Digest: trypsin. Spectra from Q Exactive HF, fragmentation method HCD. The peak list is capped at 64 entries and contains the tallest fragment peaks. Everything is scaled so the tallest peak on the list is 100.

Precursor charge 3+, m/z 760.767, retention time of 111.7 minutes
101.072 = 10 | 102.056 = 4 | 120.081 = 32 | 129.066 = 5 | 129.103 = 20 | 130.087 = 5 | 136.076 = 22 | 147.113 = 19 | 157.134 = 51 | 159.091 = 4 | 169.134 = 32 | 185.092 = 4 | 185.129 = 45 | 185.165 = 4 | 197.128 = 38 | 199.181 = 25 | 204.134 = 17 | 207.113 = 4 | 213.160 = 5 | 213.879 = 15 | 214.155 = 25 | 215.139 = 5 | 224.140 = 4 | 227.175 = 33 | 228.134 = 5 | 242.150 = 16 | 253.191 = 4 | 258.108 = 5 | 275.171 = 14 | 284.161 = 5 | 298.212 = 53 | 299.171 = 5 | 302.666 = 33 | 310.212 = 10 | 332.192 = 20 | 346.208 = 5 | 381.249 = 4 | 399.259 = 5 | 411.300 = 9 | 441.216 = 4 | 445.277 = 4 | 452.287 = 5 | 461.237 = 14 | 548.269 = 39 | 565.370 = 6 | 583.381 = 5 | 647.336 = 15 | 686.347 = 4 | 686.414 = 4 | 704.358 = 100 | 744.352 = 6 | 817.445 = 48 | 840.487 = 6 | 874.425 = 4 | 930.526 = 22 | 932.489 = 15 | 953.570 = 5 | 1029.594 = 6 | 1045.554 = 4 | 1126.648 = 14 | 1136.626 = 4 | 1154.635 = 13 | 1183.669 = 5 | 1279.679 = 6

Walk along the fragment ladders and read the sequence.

The 3+ precursor at m/z 760.767 corresponds to a neutral mass of 2279.279 Da.

y ladder from the C-terminus, baseline water + proton = 19.018:
y1 147.113: +128.095 = K
y2 204.134: +57.021 = G
y3 275.171: +71.037 = A
y4 332.192: +57.021 = G
y5 461.237: +129.045 = E
y6 548.269: +87.032 = S
y7 647.336: +99.067 = V
y8 704.358: +57.022 = G
y9 817.445: +113.087 = L/I
y10 930.526: +113.081 = L/I
y11 1029.594: +99.068 = V
y12 1126.648: +97.054 = P
MH+ minus the last y ion: 1153.64 = residues left unassigned

The b ladder begins at 1.007 (a proton) and is read from the N-terminus:
b2 185.129: +184.122 = maybe A + L/I; order not shown
b3 298.212: +113.083 = L/I
b4 411.300: +113.088 = L/I
b6 583.381: +172.081 = maybe A + T; order not shown
b8 840.487: +257.106 = maybe A + W, or E + Q; order not shown
b9 953.570: +113.083 = L/I
b11 1154.635: +201.065 = maybe N + S; order not shown

These singly charged ions give only part of the sequence: <gap 184.122>LL<gap 172.081><gap 257.106>L<gap 201.065>PVLLGVSEGAGK. Mass does not tell L from I, so L stands for either.

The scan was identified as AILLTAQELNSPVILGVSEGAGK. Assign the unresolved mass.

AI weighs 184.121, for the gap of 184.122.
TA weighs 172.085, for the gap of 172.081.
QE weighs 257.101, for the gap of 257.106.
NS weighs 201.075, for the gap of 201.065.
Peptide mass: 2279.274 Da (calculated).

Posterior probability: 99%
Assigned peaks: 101.072 [imm. Q], 102.056 [imm. E], 129.066 [int GA], 129.103 [y1-H2O], 130.087 [y1-NH3], 147.113 [y1], 157.134 [a2], 169.134 [int PV-CO], 185.092 [int SP], 185.129 [b2], 185.165 [int VI-CO], 197.128 [int PV], 199.181 [int IL-CO], 204.134 [y2], 213.160 [int VI], 215.139 [int LT], 227.175 [int IL], 228.134 [int LN], 258.108 [int QE], 275.171 [y3], 284.161 [int SPV], 298.212 [b3], 310.212 [int PVI], 332.192 [y4], 399.259 [int LLTA], 411.300 [b4], 461.237 [y5], 548.269 [y6], 565.370 [b6-H2O], 583.381 [b6], 647.336 [y7], 686.347 [y8-H2O], 704.358 [y8], 817.445 [y9], 840.487 [b8], 930.526 [y10], 953.570 [b9], 1029.594 [y11], 1126.648 [y12], 1136.626 [b11-H2O], 1154.635 [b11]